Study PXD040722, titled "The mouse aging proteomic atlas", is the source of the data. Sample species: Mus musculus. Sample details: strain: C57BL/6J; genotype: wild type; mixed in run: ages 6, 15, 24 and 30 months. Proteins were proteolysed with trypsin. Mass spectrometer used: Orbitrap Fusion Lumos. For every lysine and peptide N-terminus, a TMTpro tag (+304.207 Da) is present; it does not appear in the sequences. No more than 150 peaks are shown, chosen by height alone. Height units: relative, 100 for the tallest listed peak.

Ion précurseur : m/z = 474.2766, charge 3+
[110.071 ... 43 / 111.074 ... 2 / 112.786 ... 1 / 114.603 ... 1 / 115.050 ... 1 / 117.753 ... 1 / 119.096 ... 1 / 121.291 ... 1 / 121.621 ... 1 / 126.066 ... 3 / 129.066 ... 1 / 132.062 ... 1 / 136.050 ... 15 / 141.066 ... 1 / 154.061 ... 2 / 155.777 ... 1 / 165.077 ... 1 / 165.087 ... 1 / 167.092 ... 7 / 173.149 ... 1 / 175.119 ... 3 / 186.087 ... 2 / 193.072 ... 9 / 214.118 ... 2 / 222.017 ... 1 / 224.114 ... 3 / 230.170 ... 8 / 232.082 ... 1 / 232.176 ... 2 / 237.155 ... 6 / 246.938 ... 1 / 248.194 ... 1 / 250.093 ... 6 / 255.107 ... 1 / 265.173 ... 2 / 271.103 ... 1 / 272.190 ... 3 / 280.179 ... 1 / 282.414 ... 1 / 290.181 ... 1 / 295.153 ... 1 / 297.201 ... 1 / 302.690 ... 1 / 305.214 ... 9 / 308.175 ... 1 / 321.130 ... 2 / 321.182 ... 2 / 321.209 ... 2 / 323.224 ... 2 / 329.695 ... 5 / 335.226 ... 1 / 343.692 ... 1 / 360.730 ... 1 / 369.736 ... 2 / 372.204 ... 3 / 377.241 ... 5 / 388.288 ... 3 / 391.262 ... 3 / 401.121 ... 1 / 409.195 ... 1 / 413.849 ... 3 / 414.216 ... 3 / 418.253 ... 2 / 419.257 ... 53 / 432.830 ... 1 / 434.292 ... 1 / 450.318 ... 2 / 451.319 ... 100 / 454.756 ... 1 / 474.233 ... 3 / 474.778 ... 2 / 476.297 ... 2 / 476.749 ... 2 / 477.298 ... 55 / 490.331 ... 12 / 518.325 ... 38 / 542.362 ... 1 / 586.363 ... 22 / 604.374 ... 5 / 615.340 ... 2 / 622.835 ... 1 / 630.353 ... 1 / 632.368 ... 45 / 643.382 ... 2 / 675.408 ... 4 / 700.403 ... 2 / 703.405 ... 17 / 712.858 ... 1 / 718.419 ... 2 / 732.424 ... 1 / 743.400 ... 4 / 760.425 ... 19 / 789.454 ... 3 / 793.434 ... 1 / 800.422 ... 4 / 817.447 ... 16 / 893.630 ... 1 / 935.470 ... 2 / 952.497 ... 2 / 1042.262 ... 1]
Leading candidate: NVNAGGH(ox)K
P(correct): 0.90
Alternative assignments: none
Molecular formula: C48[13C]14H103N15[15N]4O18
Monoisotopic mass: 1419.8080 Da
Precursor error: +0.0 ppm
Protein's organism: Mus musculus
Precursor neutral mass: 1419.808 Da
Fragment annotation: 451.319 = y1, 419.257 = b1, 632.368 = b3, 110.071 = imm H, 518.325 = b2, 586.363 = y2-H2O, 760.425 = b5, 703.405 = b4, 817.447 = b6, 490.331 = a2, 305.214 = tag ion, 604.374 = y2, 800.422 = b6-NH3, 675.408 = a4, 743.400 = b5-NH3, 391.262 = a1, 789.454 = y5, 476.749 = b7-H2O++, 700.403 = y4-H2O, 643.382 = y3-H2O, 186.087 = internal-NA, 214.118 = internal-VN, 111.074 = imm H isotope, 615.340 = b3-NH3, 718.419 = y4, 952.497 = b7-H2O, 434.292 = y1-NH3, 302.690 = y2++, 129.066 = internal-AG, 115.050 = internal-GG